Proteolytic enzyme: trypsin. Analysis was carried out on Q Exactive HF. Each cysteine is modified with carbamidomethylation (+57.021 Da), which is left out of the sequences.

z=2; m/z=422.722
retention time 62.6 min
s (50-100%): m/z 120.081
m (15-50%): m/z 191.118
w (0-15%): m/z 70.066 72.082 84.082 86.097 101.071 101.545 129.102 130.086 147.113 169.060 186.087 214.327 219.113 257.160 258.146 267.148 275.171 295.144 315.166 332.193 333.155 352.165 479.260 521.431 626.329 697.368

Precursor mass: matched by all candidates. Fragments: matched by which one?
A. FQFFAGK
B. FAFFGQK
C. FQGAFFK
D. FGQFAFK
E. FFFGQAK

B, FAFFGQK.

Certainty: 0.99
Ions assigned: 147.113 [y1], 275.171 [y2], 332.193 [y3], 479.260 [y4], 626.329 [y5], 697.368 [y6], 219.113 [b2], 129.102 [y1-H2O], 130.086 [y1-NH3], 257.160 [y2-H2O], 258.146 [y2-NH3], 315.166 [y3-NH3], 191.118 [a2], 186.087 [int. GQ], 267.148 [int. FF-CO], 295.144 [int. FF], 333.155 [int. FGQ], 352.165 [int. FFG], 84.082 [K-NH3 immonium], 101.071 [Q immonium], 120.081 [F immonium]